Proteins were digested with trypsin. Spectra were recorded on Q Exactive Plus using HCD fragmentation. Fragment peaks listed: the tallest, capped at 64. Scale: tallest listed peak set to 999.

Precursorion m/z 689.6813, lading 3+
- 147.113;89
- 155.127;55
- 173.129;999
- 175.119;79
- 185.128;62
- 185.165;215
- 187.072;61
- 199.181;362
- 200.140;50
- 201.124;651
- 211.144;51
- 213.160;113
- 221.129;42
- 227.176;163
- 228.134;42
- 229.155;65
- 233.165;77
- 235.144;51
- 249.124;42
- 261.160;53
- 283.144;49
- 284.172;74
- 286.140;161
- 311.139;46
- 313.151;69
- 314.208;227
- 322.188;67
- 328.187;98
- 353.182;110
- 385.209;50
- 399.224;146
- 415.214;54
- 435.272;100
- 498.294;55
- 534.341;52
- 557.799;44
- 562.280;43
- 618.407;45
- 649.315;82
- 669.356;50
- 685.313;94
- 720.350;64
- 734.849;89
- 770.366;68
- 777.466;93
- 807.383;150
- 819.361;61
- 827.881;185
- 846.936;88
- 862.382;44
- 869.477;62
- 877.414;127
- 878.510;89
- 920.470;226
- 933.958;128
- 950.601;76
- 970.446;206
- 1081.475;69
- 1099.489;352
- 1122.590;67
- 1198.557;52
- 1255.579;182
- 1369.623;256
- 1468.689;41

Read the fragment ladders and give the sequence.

The precursor at m/z 689.6813, charge 3+, has a neutral mass of 2066.022 Da.

From the C-terminus, the y series, with water plus one proton (19.018) as its origin:
y1 147.113: +128.095 = K
y2 284.172: +137.059 = H
y3 415.214: +131.042 = M
y4 562.280: +147.066 = F
y5 649.315: +87.035 = S
y6 720.350: +71.035 = A
y7 807.383: +87.033 = S
y8 970.446: +163.063 = Y
y9 1099.489: +129.043 = E
y10 1198.557: +99.068 = V
y11 1255.579: +57.022 = G
y12 1369.623: +114.044 = N
y13 1468.689: +99.066 = V
Mass difference, last y ion to MH+: 598.34 = an unread stretch

Starting from a proton (1.007), the b series reads from the N-terminus:
b2 201.124: +200.117 = a gap (could be L/I + S, or T + V, in either order)
b3 314.208: +113.084 = L/I
b? 869.477: +555.269 = an unread stretch

Joining the ladders at b 314.208 and y 1468.689: 285.14 = a gap (could be E + R, or V + W, in either order)

Putting the steps together: {200.117}L{285.14}VNGVEYSASFMHK. This is not a full sequence. Any L could be I.

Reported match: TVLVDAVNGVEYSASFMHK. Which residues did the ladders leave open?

The gap of 200.117 is TV, calculated 200.116.
The gap of 285.14 is VDA, calculated 285.132.
Peptide mass: 2066.014 Da (calculated).

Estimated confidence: very strong
Ion assignments:
147.113 → y1
284.172 → y2
415.214 → y3
562.280 → y4
649.315 → y5
720.350 → y6
807.383 → y7
970.446 → y8
1099.489 → y9
1198.557 → y10
1255.579 → y11
1369.623 → y12
685.313 → y12(2+)
1468.689 → y13
734.849 → y13(2+)
770.366 → y14(2+)
827.881 → y15(2+)
877.414 → y16(2+)
933.958 → y17(2+)
201.124 → b2
314.208 → b3
869.477 → b9
1081.475 → y9-18
819.361 → y15-17(2+)
173.129 → a2
185.165 → internal VL-28
187.072 → internal DA
213.160 → internal VL
286.140 → internal VDA
328.187 → internal LVD
385.209 → internal VDAV
399.224 → internal LVDA